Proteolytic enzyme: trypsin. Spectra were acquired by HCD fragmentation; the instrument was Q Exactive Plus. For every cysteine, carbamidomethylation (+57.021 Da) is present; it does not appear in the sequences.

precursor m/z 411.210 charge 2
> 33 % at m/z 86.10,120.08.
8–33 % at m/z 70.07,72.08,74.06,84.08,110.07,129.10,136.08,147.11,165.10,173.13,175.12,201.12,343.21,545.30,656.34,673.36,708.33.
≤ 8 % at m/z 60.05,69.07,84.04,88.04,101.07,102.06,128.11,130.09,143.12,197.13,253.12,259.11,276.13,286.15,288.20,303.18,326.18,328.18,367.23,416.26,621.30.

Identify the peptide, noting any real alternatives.
ISYDPAR - very likely

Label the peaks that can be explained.
60.05 → Imm-S
70.07 → Imm-P
86.10 → Imm-L/I
88.04 → Imm-D
136.08 → Imm-Y
173.13 → a2
175.12 → y1
201.12 → b2
326.18 → y3-NH3
343.21 → y3
621.30 → y5
708.33 → y6